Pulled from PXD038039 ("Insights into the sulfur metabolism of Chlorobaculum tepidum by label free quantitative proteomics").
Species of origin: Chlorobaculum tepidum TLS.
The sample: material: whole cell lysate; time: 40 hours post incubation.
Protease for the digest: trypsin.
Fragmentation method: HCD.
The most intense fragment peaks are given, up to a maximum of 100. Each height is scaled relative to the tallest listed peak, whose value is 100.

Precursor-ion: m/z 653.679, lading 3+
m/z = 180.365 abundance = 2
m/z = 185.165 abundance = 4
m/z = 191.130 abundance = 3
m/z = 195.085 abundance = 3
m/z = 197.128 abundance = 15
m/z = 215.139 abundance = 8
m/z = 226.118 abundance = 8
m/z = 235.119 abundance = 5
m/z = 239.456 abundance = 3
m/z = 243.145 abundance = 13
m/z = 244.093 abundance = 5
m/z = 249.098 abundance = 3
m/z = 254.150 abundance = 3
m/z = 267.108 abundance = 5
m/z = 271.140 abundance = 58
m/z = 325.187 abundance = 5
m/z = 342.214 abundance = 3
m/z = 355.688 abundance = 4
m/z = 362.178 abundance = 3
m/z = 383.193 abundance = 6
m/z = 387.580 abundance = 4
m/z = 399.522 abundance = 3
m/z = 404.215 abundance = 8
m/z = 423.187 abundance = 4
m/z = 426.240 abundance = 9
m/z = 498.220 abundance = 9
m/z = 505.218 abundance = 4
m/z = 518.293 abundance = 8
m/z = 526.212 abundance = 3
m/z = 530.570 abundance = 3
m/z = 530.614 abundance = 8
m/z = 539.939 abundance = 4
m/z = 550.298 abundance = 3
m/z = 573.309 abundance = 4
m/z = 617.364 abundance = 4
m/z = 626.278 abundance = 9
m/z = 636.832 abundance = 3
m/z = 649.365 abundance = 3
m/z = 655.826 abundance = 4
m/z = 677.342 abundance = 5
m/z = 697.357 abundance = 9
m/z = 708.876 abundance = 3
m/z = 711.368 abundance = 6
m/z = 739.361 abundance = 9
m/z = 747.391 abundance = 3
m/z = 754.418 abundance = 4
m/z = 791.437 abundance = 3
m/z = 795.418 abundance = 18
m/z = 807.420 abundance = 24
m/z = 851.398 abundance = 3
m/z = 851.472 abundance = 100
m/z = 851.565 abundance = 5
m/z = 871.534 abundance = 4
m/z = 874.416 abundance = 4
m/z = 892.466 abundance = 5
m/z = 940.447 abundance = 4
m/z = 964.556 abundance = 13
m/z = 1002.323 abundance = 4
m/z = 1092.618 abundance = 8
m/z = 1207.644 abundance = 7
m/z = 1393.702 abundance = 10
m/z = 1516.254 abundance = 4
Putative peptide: GNVVPVGEDQIPHVEITR - 0.99
Modifications: none
Formula: C85H139N25O28
Intensity explained: 63%
Backbone bonds with an ion: 10 of 17
Taxon: Chlorobaculum tepidum
Precursor neutral mass: 1958.015 Da
Ions assigned: {"851.472": "y7", "271.140": "b3", "795.418": "y14^2", "197.128": "int. VP", "243.145": "a3", "964.556": "y8", "1393.702": "y12", "426.240": "y7^2", "498.220": "int. PVGED", "697.357": "y12^2", "626.278": "int. PVGEDQ", "215.139": "int. IT", "518.293": "y4", "1092.618": "y9", "1207.644": "y10", "383.193": "int. PVGE", "235.119": "int. PH", "244.093": "int. DQ", "617.364": "y5", "754.418": "y6", "254.150": "int. PVG"}
Apparently also in the isolation window: VIEHAVWGM[Oxidation]LPHNNLGR (3+, m/z 653.67): b5 550.298, y5 573.309, b6 649.365, y7 807.420, b8 892.466